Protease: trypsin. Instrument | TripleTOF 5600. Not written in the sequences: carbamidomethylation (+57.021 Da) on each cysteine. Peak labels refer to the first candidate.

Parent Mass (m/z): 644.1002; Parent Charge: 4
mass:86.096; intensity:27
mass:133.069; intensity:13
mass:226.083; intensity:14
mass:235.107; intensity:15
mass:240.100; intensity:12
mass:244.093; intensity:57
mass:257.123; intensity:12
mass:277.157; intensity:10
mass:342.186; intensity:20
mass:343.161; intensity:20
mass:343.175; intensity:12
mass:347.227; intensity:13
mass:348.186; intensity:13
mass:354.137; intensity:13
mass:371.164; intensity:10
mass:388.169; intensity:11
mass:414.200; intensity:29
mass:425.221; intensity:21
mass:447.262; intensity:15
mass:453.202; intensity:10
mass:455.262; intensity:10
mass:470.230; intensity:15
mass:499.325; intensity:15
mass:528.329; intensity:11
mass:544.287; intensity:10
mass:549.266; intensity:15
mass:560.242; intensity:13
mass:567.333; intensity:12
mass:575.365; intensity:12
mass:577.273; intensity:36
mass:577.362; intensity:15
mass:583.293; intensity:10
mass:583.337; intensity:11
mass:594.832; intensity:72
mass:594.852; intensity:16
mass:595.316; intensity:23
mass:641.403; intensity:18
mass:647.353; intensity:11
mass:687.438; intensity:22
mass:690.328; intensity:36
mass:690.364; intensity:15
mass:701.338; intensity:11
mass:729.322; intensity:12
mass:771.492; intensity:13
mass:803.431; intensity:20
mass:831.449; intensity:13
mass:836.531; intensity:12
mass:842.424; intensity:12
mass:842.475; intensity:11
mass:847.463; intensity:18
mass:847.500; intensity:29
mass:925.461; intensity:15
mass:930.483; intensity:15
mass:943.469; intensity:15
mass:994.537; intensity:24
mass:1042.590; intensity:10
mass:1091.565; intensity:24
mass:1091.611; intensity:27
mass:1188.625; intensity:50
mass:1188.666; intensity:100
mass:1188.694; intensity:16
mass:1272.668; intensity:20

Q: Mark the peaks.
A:
* 594.83 = y10(2+)
* 244.09 = b2
* 1188.63 = y10
* 577.27 = b5
* 414.20 = b4
* 86.10 = imm. L/I
* 1091.61 = y9
* 994.54 = y8
* 687.44 = y6
* 803.43 = b7
* 1272.67 = b11
* 343.16 = b3
* 847.46 = y7
* 447.26 = int VAYL
* 549.27 = a5
* 226.08 = b2-H2O
* 347.23 = y3
* 560.24 = b5-NH3
* 455.26 = int QNVI

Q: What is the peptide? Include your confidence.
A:
- DQVAYLIQQNVIPPFCNLLTVK | 0.99